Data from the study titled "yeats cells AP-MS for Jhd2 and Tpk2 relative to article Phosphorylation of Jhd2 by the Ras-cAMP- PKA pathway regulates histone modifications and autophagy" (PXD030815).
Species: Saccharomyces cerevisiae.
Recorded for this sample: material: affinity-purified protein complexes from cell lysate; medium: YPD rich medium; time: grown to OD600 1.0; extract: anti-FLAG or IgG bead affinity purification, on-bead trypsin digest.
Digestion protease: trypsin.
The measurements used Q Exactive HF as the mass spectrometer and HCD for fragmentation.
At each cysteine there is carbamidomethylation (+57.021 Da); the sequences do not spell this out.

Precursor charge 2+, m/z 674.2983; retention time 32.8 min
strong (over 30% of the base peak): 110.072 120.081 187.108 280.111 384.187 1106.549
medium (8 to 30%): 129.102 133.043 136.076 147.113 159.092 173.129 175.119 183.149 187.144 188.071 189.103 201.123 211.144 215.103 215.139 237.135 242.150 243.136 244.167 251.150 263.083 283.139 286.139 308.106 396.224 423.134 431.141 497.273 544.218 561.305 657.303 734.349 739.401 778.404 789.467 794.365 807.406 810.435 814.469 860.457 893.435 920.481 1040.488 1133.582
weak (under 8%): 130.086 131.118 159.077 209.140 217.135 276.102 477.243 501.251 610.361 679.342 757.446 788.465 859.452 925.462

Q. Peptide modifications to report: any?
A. No reportable modification.

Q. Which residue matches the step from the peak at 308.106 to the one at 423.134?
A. A gap of 115.028 fits aspartate (D), residue mass 115.027.

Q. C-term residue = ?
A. E = glutamate.

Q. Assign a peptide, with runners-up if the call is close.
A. CFDDAEIIHVE
Estimated confidence: firm, 99%

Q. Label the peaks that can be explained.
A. 384.187 = y3 | 497.273 = y4 | 610.361 = y5 | 739.401 = y6 | 810.435 = y7 | 925.462 = y8 | 1040.488 = y9 | 308.106 = b2 | 423.134 = b3 | 133.043 = a1 | 280.111 = a2 | 431.141 = internal DDAE | 110.072 = Imm-H | 120.081 = Imm-F

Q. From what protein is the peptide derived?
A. Obg-like ATPase 1 (OLA1, P38219), residues 126 to 136.

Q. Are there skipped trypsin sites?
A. No missed cleavages.

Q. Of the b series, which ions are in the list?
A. b2 and b3.

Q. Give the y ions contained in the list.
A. y3, y4, y5, y6, y7, y8 and y9.